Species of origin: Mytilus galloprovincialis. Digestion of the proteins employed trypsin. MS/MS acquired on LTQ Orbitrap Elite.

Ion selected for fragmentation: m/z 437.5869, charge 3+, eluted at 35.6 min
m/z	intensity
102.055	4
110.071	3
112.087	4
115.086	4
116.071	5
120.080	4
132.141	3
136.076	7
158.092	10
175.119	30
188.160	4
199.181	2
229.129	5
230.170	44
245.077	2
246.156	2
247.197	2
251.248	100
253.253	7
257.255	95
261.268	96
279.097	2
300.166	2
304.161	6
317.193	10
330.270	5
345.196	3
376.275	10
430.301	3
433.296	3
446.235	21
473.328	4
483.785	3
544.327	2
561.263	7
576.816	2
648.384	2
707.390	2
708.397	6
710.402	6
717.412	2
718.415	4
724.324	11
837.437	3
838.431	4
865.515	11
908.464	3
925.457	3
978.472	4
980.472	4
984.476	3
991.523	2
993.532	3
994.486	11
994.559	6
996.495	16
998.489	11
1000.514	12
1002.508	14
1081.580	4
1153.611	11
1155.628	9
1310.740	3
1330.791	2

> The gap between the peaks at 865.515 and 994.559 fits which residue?
A difference of 129.044 is observed; it matches glutamate (E), residue mass 129.043.

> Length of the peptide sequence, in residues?
Its length is 7 residues.

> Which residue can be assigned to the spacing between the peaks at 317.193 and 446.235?
Gap 129.042: glutamate (E), residue mass 129.043.

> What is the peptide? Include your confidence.
[+229.1629]-K[+229.1629]YDEAAR
Assignment confidence: near certain
Also possible: none

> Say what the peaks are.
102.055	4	immonium E
110.071	3	unassigned
112.087	4	immonium R-NH3
115.086	4	unassigned
116.071	5	unassigned
120.080	4	unassigned
132.141	3	unassigned
136.076	7	immonium Y
158.092	10	y1-NH3
175.119	30	y1
188.160	4	unassigned
199.181	2	unassigned
229.129	5	y2-NH3
230.170	44	whole tag
245.077	2	unassigned
246.156	2	y2
247.197	2	unassigned
251.248	100	unassigned
253.253	7	unassigned
257.255	95	unassigned
261.268	96	unassigned
279.097	2	unassigned
300.166	2	y3-NH3
304.161	6	unassigned
317.193	10	y3
330.270	5	unassigned
345.196	3	unassigned
376.275	10	unassigned
430.301	3	unassigned
433.296	3	unassigned
446.235	21	y4
473.328	4	unassigned
483.785	3	unassigned
544.327	2	unassigned
561.263	7	y5
576.816	2	unassigned
648.384	2	unassigned
707.390	2	unassigned
708.397	6	unassigned
710.402	6	unassigned
717.412	2	unassigned
718.415	4	unassigned
724.324	11	y6
837.437	3	unassigned
838.431	4	unassigned
865.515	11	b3
908.464	3	unassigned
925.457	3	unassigned
978.472	4	unassigned
980.472	4	unassigned
984.476	3	unassigned
991.523	2	unassigned
993.532	3	unassigned
994.486	11	unassigned
994.559	6	b4
996.495	16	unassigned
998.489	11	unassigned
1000.514	12	unassigned
1002.508	14	unassigned
1081.580	4	unassigned
1153.611	11	unassigned
1155.628	9	unassigned
1310.740	3	p
1330.791	2	unassigned

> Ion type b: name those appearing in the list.
b3 and b4.

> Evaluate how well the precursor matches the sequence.
Referenced to the computed m/z of 437.5871, the error is -0.6 ppm.